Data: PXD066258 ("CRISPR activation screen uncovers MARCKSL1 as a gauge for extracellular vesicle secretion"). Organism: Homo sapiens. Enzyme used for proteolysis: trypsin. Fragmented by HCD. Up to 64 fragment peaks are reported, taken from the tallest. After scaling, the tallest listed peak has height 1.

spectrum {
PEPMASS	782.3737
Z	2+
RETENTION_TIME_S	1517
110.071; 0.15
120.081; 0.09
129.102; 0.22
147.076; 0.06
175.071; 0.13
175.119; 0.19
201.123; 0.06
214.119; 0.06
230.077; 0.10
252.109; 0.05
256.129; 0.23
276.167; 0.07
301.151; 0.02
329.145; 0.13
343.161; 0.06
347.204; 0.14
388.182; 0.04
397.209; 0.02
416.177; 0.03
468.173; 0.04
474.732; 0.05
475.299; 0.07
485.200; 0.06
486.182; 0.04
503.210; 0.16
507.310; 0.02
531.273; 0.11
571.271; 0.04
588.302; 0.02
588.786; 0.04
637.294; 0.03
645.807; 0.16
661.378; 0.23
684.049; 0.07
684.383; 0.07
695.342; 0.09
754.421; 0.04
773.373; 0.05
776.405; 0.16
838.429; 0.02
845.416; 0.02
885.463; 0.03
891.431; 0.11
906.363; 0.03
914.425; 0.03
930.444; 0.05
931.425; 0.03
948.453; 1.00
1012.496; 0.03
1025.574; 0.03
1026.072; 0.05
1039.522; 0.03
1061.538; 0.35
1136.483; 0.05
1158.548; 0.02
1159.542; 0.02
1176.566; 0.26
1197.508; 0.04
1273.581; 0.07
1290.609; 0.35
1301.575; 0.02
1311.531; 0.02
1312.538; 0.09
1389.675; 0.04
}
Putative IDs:
  SSVNDIGDDWKATR (prob. 99%)
Mods: none
Monoisotopic mass: 1562.7325 Da
Error: +0.2 ppm
Share of listed intensity explained: 78%
Backbone bonds with an ion: 12 of 13
Protein match: Avidin (AVD, P02701)
Residues: 125-138
Measured neutral mass: 1562.733 Da
Fragment matches: 175.119 = y(1), 276.167 = y(2), 347.204 = y(3), 475.299 = y(4), 661.378 = y(5), 776.405 = y(6), 891.431 = y(7), 948.453 = y(8), 474.732 = y(8) 2+, 1061.538 = y(9), 531.273 = y(9) 2+, 1176.566 = y(10), 588.786 = y(10) 2+, 1290.609 = y(11), 645.807 = y(11) 2+, 1389.675 = y(12), 695.342 = y(12) 2+, 175.071 = b(2), 388.182 = b(4), 503.210 = b(5), 930.444 = y(8)-H2O, 931.425 = y(8)-NH3, 1158.548 = y(10)-H2O, 1159.542 = y(10)-NH3, 1273.581 = y(11)-NH3, 637.294 = y(11)-NH3 2+, 256.129 = b(3)-H2O, 485.200 = b(5)-H2O, 486.182 = b(5)-NH3, 147.076 = a(2), 773.373 = precursor-H2O 2+, 214.119 = int. VN, 230.077 = int. ND, 301.151 = int. SVN, 329.145 = int. VND, 343.161 = int. NDI, 416.177 = int. SVND